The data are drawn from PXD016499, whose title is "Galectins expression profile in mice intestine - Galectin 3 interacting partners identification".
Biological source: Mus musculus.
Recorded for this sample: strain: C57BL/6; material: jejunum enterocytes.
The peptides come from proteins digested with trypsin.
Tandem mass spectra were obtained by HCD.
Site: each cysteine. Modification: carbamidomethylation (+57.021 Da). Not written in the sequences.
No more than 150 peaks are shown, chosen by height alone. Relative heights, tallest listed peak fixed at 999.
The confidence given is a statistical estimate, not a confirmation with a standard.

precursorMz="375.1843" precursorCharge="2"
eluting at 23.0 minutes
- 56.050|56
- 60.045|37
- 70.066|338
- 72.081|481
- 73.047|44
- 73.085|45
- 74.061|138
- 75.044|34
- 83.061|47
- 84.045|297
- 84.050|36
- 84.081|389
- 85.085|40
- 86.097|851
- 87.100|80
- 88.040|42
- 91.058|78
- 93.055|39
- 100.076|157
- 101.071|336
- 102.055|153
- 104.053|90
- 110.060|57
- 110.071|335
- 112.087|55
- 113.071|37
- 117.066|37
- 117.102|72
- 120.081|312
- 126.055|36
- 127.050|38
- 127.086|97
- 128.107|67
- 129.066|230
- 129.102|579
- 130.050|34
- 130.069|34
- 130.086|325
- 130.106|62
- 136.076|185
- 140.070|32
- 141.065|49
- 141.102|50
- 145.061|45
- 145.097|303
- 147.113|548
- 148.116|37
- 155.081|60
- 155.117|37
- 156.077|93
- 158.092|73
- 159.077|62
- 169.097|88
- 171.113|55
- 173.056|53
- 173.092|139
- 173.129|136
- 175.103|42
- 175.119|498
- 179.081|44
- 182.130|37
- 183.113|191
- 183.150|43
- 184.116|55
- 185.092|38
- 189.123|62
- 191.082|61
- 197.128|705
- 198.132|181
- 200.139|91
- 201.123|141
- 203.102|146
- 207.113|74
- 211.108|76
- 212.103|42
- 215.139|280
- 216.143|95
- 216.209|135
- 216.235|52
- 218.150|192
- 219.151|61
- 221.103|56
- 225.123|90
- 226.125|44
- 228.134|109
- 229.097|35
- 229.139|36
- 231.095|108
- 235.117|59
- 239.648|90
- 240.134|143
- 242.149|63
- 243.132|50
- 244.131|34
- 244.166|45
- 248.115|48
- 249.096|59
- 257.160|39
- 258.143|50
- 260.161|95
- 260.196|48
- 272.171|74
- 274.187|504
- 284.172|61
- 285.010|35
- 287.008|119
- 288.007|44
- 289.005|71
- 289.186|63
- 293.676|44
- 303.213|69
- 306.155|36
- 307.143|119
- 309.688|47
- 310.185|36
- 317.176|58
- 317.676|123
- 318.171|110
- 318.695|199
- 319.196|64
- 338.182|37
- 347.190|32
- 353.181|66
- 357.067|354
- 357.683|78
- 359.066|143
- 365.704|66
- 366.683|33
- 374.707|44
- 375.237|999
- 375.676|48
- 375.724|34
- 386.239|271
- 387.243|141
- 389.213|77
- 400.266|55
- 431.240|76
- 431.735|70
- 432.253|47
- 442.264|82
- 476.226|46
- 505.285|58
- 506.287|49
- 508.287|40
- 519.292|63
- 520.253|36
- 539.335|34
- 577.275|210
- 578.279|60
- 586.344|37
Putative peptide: ATGMDVR
How sure: favoured
Neutral mass: 748.354 Da
Annotated peaks: 72.081 -> Imm-V; 73.085 -> Imm-V iso1; 74.061 -> Imm-T; 88.040 -> Imm-D; 104.053 -> Imm-M; 112.087 -> Imm-R-NH3; 145.097 -> a2; 155.081 -> b2-H2O; 158.092 -> y1-NH3; 173.092 -> b2; 175.119 -> y1; 212.103 -> b3-H2O; 257.160 -> y2-NH3; 274.187 -> y2; 389.213 -> y3; 520.253 -> y4; 577.275 -> y5; 578.279 -> y5 iso1